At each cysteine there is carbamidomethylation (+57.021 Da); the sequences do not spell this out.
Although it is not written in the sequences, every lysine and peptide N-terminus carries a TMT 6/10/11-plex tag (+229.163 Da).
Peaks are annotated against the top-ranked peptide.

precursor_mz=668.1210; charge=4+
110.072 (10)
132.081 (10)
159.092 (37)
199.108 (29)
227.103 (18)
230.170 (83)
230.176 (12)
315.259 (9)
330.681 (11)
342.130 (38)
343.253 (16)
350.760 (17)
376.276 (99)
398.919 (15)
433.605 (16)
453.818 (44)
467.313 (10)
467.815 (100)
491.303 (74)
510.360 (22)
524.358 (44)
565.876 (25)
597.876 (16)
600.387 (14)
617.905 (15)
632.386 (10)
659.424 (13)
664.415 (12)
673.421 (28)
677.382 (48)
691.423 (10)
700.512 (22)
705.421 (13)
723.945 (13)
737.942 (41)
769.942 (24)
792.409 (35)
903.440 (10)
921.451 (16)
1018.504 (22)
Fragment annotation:
  376.276 y(1) +K
  491.303 y(2) +D
  677.382 y(3) +W
  792.409 y(4) +D
  921.451 y(5) +E
  1018.504 y(6) +P
  343.253 b(1) +I
  700.512 b(2) +K
  350.760 b(2)(2+)
  467.815 b(4)(2+) +PH
  524.358 b(5)(2+) +L
  597.876 b(6)(2+) +M(+15.99)
  398.919 b(6)(3+)
  705.421 b(8)(2+) +SQ
  769.942 b(9)(2+) +E
  330.681 y(3)-NH3(2+)
  903.440 y(5)-H2O
  632.386 b(7)-H2O(2+)
  315.259 a(1)
  199.108 PE-CO internal
  227.103 PE internal
  342.130 PED internal
  110.072 imm. H
  159.092 imm. W
  230.170 tag ion
Sequences that fit: {"IKPHLM(+15.99)SQELPEDWDK": "very high, 99%"}
Modifications: oxidation on M6
Molecular formula: C112[13C]12H196N25[15N]3O34S
Share of listed intensity explained: 74%
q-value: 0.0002
Protein match: Protein disulfide-isomerase (P4HB, P07237)
Protein's organism: Homo sapiens
Observed mass: 2668.455 Da
Order taken from the database: P3-H4, S7-Q8

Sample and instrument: The sample derives from Homo sapiens. The sample: run type: fraction series; material: cells; fraction: 5. Proteolytic enzyme: trypsin. Peptides were fragmented with HCD and the spectra were recorded on Q Exactive HF.